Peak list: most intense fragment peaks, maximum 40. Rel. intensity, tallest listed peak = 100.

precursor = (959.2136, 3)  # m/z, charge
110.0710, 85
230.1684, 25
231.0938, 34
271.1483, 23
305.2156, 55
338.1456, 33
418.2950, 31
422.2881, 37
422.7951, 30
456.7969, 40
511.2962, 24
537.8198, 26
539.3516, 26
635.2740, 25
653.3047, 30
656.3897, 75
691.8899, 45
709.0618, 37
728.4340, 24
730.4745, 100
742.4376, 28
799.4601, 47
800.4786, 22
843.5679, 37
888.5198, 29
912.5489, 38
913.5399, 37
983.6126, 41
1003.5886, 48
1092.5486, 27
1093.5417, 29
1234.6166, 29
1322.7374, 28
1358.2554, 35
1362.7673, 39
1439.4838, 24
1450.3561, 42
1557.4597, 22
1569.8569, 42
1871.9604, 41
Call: (tmtpro)-GLIAAIC(cam)AGPTALLAHEIGFGSK(tmtpro)
Confidence: 90%
Next best: none
Chemical formula: C118[13C]14H217N29[15N]4O35S | Precursor mass error: -3.4 ppm | Explained intensity: 34% | Protein match: Parkinson disease protein 7 (PARK7, Q99497) | Taxon: Homo sapiens | Observed mass: 2874.619 Da
Assignments:
ion	m/z
immonium H	110.0710
cleaved tag	305.2156
internal AHE	338.1456
b5	730.4745
y4	742.4376
y5	799.4601
b6	843.5679
y6	912.5489
b7	1003.5886
y10	1362.7673

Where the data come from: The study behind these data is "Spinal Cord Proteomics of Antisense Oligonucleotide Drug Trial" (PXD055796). organism=Homo sapiens. Sample details: run type: fraction series; material: spinal cord tissue; extract: high-pH reversed-phase peptide fraction; fraction: 55. Cleavage enzyme: trypsin. Tandem mass spectra were obtained on Orbitrap Astral by means of HCD fragmentation.